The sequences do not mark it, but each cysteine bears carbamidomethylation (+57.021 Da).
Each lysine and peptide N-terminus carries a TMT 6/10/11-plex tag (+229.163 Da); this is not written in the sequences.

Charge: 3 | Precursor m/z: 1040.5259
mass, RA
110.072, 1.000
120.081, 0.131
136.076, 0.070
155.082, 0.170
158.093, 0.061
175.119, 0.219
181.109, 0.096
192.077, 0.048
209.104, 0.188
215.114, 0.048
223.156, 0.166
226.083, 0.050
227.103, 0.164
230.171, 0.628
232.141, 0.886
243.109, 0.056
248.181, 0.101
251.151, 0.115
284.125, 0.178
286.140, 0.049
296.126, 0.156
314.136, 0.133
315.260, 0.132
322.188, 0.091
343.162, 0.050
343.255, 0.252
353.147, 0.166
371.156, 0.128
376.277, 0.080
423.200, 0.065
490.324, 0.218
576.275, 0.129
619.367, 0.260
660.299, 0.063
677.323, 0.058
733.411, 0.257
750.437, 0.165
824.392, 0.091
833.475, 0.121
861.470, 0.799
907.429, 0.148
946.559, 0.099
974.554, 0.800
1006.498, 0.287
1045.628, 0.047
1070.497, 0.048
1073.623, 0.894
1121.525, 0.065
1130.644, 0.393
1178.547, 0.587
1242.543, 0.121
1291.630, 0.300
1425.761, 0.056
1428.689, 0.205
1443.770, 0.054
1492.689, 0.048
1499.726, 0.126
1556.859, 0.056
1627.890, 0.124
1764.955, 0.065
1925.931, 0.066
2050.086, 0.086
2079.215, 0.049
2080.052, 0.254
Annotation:
mz,ion
110.072,imm. H
1073.623,b7+
232.141,y2+
974.554,b6+
861.470,b5+
230.171,tag ion
1178.547,y12-CH4SO+
1130.644,b8+
1291.630,y13-CH4SO+
1006.498,y10-CH4SO+
619.367,b3+
733.411,b4+
343.255,b1+
175.119,y1+
490.324,b2+
1428.689,y14-CH4SO+
209.104,internal AH
284.125,internal GPE
155.082,internal GP
223.156,internal HI-CO
227.103,internal PE
296.126,internal PES-H2O
907.429,y9-CH4SO+
314.136,internal PES
315.260,a1+
120.081,imm. F
576.275,y6+
371.156,internal GPES
1499.726,y15-CH4SO+
1627.890,b13+
833.475,a5+
1242.543,y12+
251.151,internal HI
946.559,a6+
181.109,internal AH-CO
824.392,y8+
322.188,internal IAH
2050.086,b17+
1925.931,y19-CH4SO+
1764.955,b14+
423.200,internal HIGD
1121.525,y11-CH4SO+
660.299,y7-NH3+
158.093,y1-NH3+
677.323,y7+
243.109,internal NQ
1425.761,b11-H2O+
1556.859,b12+
1443.770,b11+
286.140,internal IGD
1492.689,y14+
1070.497,y10+
215.114,y2-NH3+
1045.628,a7+
Possible peptides:
#1 LFENQLVGPESIAHIGDVM[+15.9949]FTGTADGR 0.99
Formula: C134[13C]4H216N35[15N]O44S
Error: -1.2 ppm
Bond coverage: 19 of 26
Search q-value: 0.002

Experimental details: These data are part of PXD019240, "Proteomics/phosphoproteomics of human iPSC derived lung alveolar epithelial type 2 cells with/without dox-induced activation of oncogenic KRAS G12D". The sample was prepared from Homo sapiens. Conditions of this sample: strain: iPSC line with NKX2-1 GFP and SFTPC tdTomato reporters; material: iPSC-derived alveolar epithelial type 2 cells; genotype: doxycycline-inducible KRAS G12D in AAVS1; extract: whole proteome; tmt mix: doxycycline vs vehicle. Cleavage enzyme: trypsin. Which instrument? Q Exactive HF-X. The software merged each recognised isotope cluster into one peak at charge 1.